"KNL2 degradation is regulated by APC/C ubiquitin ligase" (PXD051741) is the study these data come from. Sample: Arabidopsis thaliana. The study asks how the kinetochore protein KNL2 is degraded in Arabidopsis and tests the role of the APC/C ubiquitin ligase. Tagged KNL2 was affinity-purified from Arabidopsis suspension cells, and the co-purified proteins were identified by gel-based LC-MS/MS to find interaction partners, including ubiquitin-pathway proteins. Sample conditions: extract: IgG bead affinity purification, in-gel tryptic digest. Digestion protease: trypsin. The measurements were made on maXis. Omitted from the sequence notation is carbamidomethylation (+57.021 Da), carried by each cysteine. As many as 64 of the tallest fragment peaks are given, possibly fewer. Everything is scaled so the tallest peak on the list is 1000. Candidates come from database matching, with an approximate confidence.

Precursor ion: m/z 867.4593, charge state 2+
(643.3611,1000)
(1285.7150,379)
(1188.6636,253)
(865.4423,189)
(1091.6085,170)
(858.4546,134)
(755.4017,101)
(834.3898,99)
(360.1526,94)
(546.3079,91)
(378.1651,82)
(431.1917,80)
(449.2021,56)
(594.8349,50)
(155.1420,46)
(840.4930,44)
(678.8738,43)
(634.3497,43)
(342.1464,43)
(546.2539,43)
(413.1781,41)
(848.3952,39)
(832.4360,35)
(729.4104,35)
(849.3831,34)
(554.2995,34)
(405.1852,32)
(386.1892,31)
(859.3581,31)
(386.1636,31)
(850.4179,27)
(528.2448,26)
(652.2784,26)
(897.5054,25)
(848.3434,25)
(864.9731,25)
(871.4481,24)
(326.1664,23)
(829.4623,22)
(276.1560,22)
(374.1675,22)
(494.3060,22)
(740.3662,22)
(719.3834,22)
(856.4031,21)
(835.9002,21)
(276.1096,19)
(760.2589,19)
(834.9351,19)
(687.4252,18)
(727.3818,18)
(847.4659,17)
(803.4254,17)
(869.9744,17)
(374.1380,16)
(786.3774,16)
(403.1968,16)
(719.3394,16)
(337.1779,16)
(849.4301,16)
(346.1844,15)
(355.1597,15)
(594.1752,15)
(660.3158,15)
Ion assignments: y2 +EK 276.1560; y6 729.4104; y8 +PA 897.5054; y10 +PP 1091.6085; y10++ 546.3079; y11 +P 1188.6636; y11++ 594.8349; y12 +P 1285.7150; y12++ 643.3611; y13++ +A 678.8738; b3 +EFT 378.1651; b4 +A 449.2021; b5 +P 546.2539; b7 +PP 740.3662; y12-H2O++ 634.3497; b3-H2O 360.1526; b4-H2O 431.1917; b5-H2O 528.2448; parent-H2O++ 858.4546
Possible peptides:
* EFTAPPPPPAPVKEEK	high
Chemical formula: C81H124N18O24; Calculated monoisotopic mass: 1732.9036 Da; Error: +0.3 ppm; Intensity explained: 65%; Bonds covered: 8 of 15; Observed mass: 1732.904 Da